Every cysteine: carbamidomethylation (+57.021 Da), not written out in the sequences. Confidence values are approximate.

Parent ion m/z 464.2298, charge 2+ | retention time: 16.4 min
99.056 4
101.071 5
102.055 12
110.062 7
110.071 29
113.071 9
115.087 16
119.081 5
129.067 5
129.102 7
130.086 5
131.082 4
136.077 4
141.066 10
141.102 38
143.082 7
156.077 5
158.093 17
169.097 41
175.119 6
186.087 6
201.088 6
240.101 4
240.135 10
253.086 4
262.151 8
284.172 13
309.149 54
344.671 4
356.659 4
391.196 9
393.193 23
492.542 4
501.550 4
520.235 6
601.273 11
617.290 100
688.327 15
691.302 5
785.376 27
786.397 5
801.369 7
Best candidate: AAPAPEESR - very strong
Modified residues: none; Chemical formula: C38H62N12O15; Precursor error: -0.8 ppm; Matched intensity: 70%; Backbone bonds with an ion: 7 of 8; From protein: Uncharacterized protein (RvY_02632-1, A0A1D1USG4); Protein positions: 231-239; Species: Ramazzottius varieornatus; Neutral mass: 926.445 Da; Order not fixed by the main ion series: none
Ion assignments: imm(E) (102.055), a2 (115.087), int. AP-CO (141.102), b2 (143.082), y1-NH3 (158.093), int. AP (169.097), y1 (175.119), b3 (240.135), y2 (262.151), y5^2 (309.149), y6^2 (344.671), y3 (391.196), y7^2 (393.193), y4 (520.235), y5 (617.290), y6 (688.327), y7 (785.376)

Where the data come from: Organisms in this study: Ramazzottius varieornatus and Hypsibius exemplaris. Conditions of this sample: material: storage cells; treatment: starved 48 h. Digestion protease: trypsin. Fragment spectra were generated by HCD and measured on Orbitrap Exploris 480.